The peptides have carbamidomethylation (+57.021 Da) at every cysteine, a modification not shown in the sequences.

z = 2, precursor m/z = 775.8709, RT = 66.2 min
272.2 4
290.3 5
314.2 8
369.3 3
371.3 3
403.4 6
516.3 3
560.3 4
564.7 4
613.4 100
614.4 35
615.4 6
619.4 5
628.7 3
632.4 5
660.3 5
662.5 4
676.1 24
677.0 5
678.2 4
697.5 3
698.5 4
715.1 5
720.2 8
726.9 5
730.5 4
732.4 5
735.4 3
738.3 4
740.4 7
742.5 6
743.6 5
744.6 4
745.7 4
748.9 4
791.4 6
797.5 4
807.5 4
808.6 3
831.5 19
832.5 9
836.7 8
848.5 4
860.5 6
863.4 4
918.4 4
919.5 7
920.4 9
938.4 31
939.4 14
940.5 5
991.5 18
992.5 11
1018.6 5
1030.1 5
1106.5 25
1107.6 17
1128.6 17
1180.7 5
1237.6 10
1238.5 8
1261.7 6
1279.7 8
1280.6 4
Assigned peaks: 290.3 is y2 +DR; 403.4 is y3 +L; 516.3 is y4 +L; 613.4 is y5 +P; 831.5 is y7 +AF; 991.5 is y8 +C; 1106.5 is y9 +D; 1237.6 is y10 +M; 619.4 is y10 2+; 676.1 is y11 2+ +L; 740.4 is y12 2+ +E; 314.2 is b3 +AEL; 560.3 is b5 +MD; 720.2 is b6 +C; 791.4 is b7 +A; 938.4 is b8 +F; 1261.7 is b11 +PLL; 272.2 is y2-H2O; 742.5 is y6-H2O; 920.4 is b8-H2O; 614.4 is y5 isotope; 832.5 is y7 isotope; 939.4 is b8 isotope; 992.5 is y8 isotope; 1107.6 is y9 isotope; 1238.5 is y10 isotope
Proposed peptide: AELMDCAFPLLDR - confident, 99%
Modifications: only the fixed ones | Mass error: +0.2 ppm | Intensity explained: 68% | Cleavages seen: 11 of 12 | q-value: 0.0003 | From protein: Malate dehydrogenase (TCDM_07857, V5BI57) | Species: Trypanosoma cruzi | Order not shown by the fragments: D12-R13

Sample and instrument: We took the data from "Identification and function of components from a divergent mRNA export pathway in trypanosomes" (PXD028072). Taxonomy: Trypanosoma cruzi Dm28c. The study looks for protein interactors of the mRNA export factors TcSub2 and TceIF4AIII in Trypanosoma cruzi, to find new parts of the trypanosome mRNA maturation and export machinery. Each bait purification is paired with a wild-type control purification. Conditions of this sample: strain: Dm28c; treatment: pull-down bait TcSub2. Protease: trypsin. MS used: LTQ Orbitrap XL ETD. MS2 resolution: low (0.5 m/z tolerance).